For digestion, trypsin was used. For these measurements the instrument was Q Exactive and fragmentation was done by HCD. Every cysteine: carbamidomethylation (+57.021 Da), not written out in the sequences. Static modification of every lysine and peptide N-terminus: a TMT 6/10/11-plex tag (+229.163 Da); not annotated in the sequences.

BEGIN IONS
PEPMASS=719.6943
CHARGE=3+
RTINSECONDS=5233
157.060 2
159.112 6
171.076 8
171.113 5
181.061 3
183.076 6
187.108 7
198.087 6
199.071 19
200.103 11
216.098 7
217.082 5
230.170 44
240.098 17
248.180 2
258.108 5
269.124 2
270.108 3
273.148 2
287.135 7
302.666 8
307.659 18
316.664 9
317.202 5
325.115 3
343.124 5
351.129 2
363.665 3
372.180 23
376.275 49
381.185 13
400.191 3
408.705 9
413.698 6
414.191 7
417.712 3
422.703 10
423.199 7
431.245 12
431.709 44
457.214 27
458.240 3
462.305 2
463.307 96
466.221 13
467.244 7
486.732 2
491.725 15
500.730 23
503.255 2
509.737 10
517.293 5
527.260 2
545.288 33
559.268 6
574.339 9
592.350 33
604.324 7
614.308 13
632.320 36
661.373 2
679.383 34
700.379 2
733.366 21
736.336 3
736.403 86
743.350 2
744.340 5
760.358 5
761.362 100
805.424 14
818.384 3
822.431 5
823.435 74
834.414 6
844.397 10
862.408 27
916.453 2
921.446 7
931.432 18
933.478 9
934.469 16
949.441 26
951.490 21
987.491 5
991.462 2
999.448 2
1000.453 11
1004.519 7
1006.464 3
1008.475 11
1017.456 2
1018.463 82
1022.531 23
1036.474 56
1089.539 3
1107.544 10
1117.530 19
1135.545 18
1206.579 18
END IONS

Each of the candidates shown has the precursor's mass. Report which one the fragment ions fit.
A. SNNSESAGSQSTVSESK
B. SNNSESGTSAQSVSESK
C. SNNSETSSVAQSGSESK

C. Matched ions (b and y): 9 for A, 10 for B and 18 for C.

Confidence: very strong, 99%
Identified fragments: SV-CO internal 159.112, VA internal 171.113, SV internal 187.108, QS-H2O internal 198.087, SE-H2O internal 199.071, AQ internal 200.103, QS internal 216.098, SE internal 217.082, intact tag 230.170, AQS-H2O internal 269.124, AQS internal 287.135, b1+ 317.202, y1+ 376.275, b2+ 431.245, y2+ 463.307, y7-H2O++ 467.244, y8-NH3++ 503.255, a3+ 517.293, b3+ 545.288, y3-H2O+ 574.339, y3+ 592.350, a4+ 604.324, b4-H2O+ 614.308, b4+ 632.320, y4-H2O+ 661.373, y4+ 679.383, a5+ 733.366, y5+ 736.403, b5-H2O+ 743.350, b5-NH3+ 744.340, b5+ 761.362, y6-H2O+ 805.424, y6+ 823.435, a6+ 834.414, b6-H2O+ 844.397, b6+ 862.408, a7+ 921.446, b7-H2O+ 931.432, y7-H2O+ 933.478, y7-NH3+ 934.469, b7+ 949.441, y7+ 951.490, y8-H2O+ 1004.519, a8+ 1008.475, b8-H2O+ 1018.463, y8+ 1022.531, b8+ 1036.474, a9+ 1107.544, b9-H2O+ 1117.530, b9+ 1135.545, b10+ 1206.579